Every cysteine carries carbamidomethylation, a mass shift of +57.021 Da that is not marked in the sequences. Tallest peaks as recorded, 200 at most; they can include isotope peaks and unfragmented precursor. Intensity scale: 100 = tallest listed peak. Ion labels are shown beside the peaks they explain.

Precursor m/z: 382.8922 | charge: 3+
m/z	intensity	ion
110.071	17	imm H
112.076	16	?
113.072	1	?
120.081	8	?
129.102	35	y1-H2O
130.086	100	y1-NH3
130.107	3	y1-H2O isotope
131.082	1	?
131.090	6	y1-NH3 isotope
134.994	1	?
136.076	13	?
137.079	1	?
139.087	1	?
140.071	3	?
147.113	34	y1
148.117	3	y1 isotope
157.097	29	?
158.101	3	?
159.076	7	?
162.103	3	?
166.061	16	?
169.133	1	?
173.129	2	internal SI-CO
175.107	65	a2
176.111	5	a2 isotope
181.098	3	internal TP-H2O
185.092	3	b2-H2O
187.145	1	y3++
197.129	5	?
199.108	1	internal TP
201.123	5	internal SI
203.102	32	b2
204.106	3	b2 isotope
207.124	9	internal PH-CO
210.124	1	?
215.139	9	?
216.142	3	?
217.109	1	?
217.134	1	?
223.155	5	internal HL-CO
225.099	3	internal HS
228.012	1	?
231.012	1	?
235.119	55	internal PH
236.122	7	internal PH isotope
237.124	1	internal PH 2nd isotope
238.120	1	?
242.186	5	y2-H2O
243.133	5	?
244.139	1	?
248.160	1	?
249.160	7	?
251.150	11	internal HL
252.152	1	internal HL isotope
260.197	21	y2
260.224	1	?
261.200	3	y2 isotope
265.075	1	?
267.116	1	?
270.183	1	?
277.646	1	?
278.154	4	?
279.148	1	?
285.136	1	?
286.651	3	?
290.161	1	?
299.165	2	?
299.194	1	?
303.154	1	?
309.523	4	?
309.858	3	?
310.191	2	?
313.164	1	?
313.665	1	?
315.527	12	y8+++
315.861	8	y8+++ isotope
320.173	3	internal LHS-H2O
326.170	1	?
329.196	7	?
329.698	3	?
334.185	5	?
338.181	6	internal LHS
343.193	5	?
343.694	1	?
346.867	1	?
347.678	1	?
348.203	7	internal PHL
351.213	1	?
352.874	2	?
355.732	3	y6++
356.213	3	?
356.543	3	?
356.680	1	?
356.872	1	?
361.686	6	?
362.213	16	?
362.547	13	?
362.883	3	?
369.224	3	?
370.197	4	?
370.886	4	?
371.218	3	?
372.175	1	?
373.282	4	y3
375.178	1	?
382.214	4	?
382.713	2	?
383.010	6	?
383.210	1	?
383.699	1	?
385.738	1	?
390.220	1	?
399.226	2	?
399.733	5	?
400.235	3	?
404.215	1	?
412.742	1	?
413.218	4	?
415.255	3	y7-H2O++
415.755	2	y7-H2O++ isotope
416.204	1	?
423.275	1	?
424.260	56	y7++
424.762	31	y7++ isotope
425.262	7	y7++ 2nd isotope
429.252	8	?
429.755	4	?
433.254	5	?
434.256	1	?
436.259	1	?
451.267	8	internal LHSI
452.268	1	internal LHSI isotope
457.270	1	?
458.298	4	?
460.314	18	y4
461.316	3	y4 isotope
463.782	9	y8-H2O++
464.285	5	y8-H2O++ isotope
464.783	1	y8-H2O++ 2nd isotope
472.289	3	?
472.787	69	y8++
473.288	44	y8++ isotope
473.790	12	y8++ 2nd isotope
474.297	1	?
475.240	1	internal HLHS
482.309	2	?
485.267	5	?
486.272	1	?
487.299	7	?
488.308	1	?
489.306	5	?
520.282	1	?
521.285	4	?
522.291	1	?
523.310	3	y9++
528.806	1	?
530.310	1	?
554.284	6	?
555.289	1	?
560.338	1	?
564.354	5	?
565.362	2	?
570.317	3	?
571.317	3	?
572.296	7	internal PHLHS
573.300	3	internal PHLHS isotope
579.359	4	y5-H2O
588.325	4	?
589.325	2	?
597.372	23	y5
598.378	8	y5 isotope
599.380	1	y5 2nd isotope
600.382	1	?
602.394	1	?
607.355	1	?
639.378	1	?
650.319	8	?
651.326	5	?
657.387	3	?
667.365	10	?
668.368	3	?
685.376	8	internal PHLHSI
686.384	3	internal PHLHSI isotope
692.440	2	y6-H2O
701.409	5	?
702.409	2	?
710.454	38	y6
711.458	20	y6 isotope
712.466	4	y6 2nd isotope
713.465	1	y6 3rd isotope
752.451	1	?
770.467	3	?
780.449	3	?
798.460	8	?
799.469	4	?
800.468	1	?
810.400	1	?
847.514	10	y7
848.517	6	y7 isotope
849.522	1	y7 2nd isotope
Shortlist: {"TTPHLHSILK": 0.99}
Mods: none
Elemental formula: C52H87N15O14
Monoisotopic mass: 1145.6557 Da
Precursor mass error: -0.8 ppm
Bonds covered: 9 of 9
Protein match: NF-kappa-B inhibitor alpha (NFKBIA, P25963)
Order not shown by the fragments: none

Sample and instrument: The sample material stems from Homo sapiens. Tandem mass spectra were obtained by HCD.